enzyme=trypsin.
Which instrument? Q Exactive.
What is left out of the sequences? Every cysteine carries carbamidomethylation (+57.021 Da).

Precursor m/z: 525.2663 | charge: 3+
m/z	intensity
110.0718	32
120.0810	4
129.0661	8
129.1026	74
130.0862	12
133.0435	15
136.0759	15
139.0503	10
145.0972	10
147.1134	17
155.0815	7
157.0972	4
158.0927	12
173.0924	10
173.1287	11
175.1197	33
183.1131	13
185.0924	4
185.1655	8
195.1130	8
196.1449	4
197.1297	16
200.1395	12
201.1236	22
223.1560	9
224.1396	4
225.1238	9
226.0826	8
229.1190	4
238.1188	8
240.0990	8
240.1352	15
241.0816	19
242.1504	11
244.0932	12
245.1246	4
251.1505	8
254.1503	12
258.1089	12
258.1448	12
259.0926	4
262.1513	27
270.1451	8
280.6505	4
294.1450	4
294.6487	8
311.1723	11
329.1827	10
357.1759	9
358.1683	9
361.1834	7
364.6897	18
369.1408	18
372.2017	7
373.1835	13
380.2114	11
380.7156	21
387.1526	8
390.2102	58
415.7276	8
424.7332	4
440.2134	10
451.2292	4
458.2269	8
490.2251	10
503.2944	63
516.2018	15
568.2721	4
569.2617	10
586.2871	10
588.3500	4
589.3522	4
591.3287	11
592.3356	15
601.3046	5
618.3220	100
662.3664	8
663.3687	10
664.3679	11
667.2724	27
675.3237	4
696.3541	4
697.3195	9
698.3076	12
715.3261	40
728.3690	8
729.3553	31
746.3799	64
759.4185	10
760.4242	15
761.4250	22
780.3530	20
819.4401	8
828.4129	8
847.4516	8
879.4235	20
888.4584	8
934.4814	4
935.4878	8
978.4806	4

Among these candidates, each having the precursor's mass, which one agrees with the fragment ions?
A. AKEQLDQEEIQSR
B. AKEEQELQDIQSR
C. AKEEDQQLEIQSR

B

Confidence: 98%
Peak labels: 158.0927: y1-17, 175.1197: y1, 183.1131: b2-17, 200.1395: b2, 201.1236: DI-28 internal, 229.1190: DI internal, 240.0990: EQ-18 internal, 240.1352: KE-18 internal, 241.0816: EE-18 internal, 242.1504: LQ internal, 244.0932: QD internal, 245.1246: y2-17, 258.1089: EQ internal, 258.1448: KE internal, 259.0926: EE internal, 262.1513: y2, 311.1723: b3-18, 329.1827: b3, 357.1759: LQD internal, 358.1683: b6^2, 364.6897: y6-18^2, 369.1408: EEQ-18 internal, 372.2017: y3-18, 373.1835: y3-17, 387.1526: EEQ internal, 390.2102: y3, 440.2134: b4-18, 458.2269: b4, 503.2944: y4, 568.2721: b5-18, 569.2617: b5-17, 586.2871: b5, 618.3220: y5, 697.3195: b6-18, 698.3076: b6-17, 715.3261: b6, 728.3690: y6-18, 729.3553: y6-17, 746.3799: y6, 828.4129: b7